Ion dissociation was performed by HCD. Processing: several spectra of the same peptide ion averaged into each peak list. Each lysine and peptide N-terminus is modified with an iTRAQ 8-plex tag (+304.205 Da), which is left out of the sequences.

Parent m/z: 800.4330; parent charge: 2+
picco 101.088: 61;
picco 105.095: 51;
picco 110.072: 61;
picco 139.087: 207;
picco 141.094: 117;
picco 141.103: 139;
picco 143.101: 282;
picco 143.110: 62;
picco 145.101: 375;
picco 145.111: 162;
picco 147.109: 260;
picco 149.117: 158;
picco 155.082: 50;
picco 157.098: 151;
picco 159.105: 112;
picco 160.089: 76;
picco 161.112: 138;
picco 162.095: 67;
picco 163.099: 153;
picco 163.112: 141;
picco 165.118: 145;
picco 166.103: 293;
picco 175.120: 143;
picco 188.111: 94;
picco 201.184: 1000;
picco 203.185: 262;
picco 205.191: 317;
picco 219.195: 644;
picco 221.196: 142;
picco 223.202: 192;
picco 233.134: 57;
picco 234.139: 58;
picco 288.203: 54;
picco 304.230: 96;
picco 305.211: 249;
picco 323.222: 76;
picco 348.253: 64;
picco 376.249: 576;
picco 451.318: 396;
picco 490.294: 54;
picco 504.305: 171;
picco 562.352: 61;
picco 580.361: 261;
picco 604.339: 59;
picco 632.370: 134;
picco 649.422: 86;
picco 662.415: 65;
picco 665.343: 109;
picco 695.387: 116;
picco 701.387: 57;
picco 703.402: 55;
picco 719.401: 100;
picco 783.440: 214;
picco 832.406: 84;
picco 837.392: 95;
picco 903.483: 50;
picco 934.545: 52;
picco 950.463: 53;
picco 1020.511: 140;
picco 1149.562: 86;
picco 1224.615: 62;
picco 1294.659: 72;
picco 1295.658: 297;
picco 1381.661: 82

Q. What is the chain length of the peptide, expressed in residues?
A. Peptide length = 8 residues.

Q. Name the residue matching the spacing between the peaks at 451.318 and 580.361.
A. The observed gap, 129.043, agrees with the residue mass of glutamate (E), 129.043.

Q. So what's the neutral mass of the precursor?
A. Applying (m/z − 1.00728) × 2 yields 1598.851 Da.

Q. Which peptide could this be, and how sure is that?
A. AQQSWN[Deamidated]EK
Confidence: 99%

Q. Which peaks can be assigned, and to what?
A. 305.211 is cleaved tag | 348.253 is a1 | 376.249 is b1 | 451.318 is y1 | 504.305 is b2 | 562.352 is y2-H2O | 580.361 is y2 | 632.370 is b3 | 695.387 is y3 | 701.387 is b4-H2O | 719.401 is b4 | 1020.511 is b6 | 1149.562 is b7 | 1224.615 is y7

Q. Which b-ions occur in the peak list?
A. b1, b2, b3, b4, b6 and b7.

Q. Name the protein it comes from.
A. Transketolase 2 (tktB, P33570), residues 302 to 309.